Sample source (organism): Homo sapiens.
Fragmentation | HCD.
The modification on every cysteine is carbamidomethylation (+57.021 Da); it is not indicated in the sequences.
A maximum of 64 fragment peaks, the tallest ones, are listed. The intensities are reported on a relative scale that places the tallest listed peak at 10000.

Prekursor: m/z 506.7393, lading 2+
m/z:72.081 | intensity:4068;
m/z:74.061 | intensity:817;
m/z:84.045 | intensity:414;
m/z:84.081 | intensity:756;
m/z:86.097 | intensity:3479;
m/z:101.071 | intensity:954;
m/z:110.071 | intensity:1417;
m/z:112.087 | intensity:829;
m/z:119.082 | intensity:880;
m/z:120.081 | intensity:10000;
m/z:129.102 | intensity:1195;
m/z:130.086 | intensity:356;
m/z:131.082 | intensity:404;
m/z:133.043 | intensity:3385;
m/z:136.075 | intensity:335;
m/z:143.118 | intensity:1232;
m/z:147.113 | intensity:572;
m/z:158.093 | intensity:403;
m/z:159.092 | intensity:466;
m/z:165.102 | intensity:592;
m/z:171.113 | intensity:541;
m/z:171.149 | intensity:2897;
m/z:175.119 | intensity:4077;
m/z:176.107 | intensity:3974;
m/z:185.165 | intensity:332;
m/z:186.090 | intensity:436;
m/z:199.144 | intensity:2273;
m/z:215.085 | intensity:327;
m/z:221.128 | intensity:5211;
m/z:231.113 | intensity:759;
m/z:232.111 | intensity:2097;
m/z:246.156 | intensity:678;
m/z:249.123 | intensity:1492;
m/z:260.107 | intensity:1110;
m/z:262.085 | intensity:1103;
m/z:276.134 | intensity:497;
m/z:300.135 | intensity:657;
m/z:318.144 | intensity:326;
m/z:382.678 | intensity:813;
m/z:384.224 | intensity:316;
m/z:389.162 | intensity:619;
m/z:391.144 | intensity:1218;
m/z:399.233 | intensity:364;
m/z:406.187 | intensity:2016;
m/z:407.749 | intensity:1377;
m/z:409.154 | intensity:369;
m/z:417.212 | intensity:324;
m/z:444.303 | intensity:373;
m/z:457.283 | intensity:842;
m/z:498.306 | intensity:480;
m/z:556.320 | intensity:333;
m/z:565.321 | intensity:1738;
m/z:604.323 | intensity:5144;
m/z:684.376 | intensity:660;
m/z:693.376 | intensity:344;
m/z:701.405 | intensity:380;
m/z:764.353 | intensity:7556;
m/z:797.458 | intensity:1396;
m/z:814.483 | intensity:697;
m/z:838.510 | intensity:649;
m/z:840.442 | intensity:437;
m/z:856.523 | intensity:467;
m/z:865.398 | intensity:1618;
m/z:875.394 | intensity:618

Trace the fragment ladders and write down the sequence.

Precursor (2+) at m/z 506.7393: neutral mass 1011.464 Da.

From the C-terminus, the y series, with water plus one proton (19.018) as its origin:
y1 175.119: +156.101 = R
y2 246.156: +71.037 = A
y3 406.187: +160.031 = C(+57.02)
y5 604.323: +198.136 = a gap consistent with V + V
y6 764.353: +160.030 = C(+57.02)
y7 865.398: +101.045 = T
From the final y ion to the whole peptide (MH+): 147.07 = F

Reading the b ions from the N-terminus, with a proton (1.007) as the start:
b2 249.123: +248.116 = possibly F + T (order not shown)
b3 409.154: +160.031 = C(+57.02)

These singly charged ions give only part of the sequence: FTC<gap 198.136>CAR.

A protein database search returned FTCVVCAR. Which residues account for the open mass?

Gap 198.136 -> VV (198.137)
Whole peptide: calculated 1011.463 Da, measured 1011.464.

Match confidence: confident, 99%
Fragment assignments:
| m/z | ion |
|---|---|
| 175.12 | y1 |
| 246.16 | y2 |
| 406.19 | y3 |
| 604.32 | y5 |
| 764.35 | y6 |
| 382.68 | y6++ |
| 865.40 | y7 |
| 249.12 | b2 |
| 409.15 | b3 |
| 158.09 | y1-NH3 |
| 389.16 | y3-NH3 |
| 231.11 | b2-H2O |
| 391.14 | b3-H2O |
| 221.13 | a2 |
| 171.15 | internal VV-CO |
| 199.14 | internal VV |
| 232.11 | internal CV-CO |
| 260.11 | internal CV |
| 262.09 | internal TC |
| 72.08 | immonium V |
| 74.06 | immonium T |
| 112.09 | immonium R-NH3 |
| 120.08 | immonium F |
| 133.04 | immonium C(cam) |